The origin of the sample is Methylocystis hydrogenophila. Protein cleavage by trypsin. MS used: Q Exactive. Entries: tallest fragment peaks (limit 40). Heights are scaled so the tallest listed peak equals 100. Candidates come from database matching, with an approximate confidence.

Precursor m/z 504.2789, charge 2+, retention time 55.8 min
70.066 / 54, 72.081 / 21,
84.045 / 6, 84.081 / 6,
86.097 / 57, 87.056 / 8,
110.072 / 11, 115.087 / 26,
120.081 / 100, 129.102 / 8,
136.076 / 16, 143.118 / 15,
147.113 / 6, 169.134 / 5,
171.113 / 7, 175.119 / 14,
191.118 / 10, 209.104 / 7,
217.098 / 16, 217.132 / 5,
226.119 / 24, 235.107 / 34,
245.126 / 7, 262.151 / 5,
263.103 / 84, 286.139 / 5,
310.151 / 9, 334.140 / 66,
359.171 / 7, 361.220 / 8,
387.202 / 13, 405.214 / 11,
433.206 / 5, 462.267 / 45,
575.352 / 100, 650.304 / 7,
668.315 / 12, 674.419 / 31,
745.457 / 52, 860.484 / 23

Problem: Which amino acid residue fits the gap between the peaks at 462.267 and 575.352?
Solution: It works out to 113.085, which fits leucine or isoleucine (L/I) (residue mass 113.084).

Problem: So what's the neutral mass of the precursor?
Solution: 1006.543 Da [(m/z − 1.00728) × 2].

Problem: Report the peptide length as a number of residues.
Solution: 9 residues.

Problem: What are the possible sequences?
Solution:
1. FDAVITVSR: 99%

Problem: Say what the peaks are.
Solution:
72.081 → imm V
86.097 → imm L/I
120.081 → imm F
143.118 → AV-CO internal
171.113 → AV internal
175.119 → y1
235.107 → a2
245.126 → y2-NH3
262.151 → y2
263.103 → b2
286.139 → DAV internal
334.140 → b3
361.220 → y3
405.214 → a4
433.206 → b4
462.267 → y4
575.352 → y5
674.419 → y6
745.457 → y7
860.484 → y8

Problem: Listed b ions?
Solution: b2, b3 and b4.